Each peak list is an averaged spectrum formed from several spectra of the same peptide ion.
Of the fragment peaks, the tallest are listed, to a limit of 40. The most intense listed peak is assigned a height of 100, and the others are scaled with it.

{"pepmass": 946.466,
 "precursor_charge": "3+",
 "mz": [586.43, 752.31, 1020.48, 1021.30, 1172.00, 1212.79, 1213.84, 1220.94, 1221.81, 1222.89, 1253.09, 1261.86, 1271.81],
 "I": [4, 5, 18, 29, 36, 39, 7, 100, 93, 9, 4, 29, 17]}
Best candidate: LWVSVITNGTQNNNEKEETLRS[Phospho]PK
Probability correct: 0.40
Lower-ranked matches: LWVSVITNGTQNNNEKEET[Phospho]LRSPK, probability 0.05; LWVSVIT[Phospho]NGTQNNNEKEETLRSPK, probability 0.05
Peaks accounted for, assuming the first: y_20-H3PO4 3+ at 752.31; y_18-H3PO4 2+ or y_8-H2O at 1021.30; y_22-H3PO4 2+ at 1220.94

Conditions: The origin of the sample is Plasmodium falciparum. Peptides were fragmented with CID. Fragments were measured at unit resolution, so match them within 0.5 m/z.